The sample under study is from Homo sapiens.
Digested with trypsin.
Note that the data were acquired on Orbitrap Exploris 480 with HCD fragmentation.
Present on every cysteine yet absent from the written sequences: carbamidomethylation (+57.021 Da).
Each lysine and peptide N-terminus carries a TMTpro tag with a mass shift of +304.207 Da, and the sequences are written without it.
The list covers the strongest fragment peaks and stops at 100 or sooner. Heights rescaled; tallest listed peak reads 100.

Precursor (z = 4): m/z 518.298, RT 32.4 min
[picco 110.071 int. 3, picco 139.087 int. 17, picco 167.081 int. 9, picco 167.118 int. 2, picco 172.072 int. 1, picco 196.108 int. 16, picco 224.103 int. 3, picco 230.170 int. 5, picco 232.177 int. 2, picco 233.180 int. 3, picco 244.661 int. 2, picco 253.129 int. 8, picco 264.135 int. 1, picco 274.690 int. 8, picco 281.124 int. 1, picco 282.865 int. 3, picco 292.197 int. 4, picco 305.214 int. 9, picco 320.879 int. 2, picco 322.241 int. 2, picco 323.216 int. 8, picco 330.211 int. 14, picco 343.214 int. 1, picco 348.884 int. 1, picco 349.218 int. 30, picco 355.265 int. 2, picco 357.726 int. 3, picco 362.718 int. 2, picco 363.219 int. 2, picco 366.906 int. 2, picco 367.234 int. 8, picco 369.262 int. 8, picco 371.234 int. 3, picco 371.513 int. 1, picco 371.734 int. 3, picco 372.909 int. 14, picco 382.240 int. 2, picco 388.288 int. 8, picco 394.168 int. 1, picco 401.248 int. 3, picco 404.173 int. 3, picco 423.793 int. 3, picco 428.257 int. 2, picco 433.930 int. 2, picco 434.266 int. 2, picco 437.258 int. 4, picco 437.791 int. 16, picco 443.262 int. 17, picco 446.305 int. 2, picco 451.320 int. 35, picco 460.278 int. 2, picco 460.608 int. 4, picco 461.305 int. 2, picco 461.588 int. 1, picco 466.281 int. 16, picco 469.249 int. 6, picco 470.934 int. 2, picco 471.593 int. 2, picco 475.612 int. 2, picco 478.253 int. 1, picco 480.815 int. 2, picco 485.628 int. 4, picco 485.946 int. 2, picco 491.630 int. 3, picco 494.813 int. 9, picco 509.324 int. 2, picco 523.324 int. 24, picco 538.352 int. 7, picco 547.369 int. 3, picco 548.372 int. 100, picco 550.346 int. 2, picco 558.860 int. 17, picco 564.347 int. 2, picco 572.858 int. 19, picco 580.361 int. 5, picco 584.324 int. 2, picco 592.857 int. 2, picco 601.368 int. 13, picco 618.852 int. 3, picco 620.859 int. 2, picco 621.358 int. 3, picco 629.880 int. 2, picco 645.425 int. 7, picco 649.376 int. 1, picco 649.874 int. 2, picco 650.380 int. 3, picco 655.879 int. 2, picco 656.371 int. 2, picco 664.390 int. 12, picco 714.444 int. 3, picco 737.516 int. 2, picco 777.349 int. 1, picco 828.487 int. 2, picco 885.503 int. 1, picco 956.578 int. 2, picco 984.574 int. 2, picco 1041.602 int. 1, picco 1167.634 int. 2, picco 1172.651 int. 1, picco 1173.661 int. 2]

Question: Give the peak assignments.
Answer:
imm H	110.071
int. NG	172.072
y2^2+	274.690
b2^3+	292.197
cleaved tag	305.214
y3^2+	323.216
b3^3+	330.211
b4^3+	349.218
y4-H3PO4^2+	357.726
b1^2+	369.262
b5^3+	382.240
b6^3+	401.248
b2^2+	437.791
y1	451.320
b3^2+	494.813
b4^2+	523.324
y2	548.372
b5-NH3^2+	564.347
b5^2+	572.858
b6-NH3^2+	592.857
b6^2+	601.368
b7^2+	629.880
y3	645.425
b8-H3PO4^2+	664.390
y4-H3PO4	714.444
b1	737.516
y6-H3PO4	828.487
y8-H3PO4	984.574

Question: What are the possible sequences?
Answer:
1. KHNGVGGS[+79.9663]PPK - 0.99

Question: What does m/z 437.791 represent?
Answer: Identity of m/z 437.791: b2^2+ - the first 2 residues (KH), charge 2+.

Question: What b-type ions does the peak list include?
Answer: b1, b2, b3, b4, b5, b6 and b7.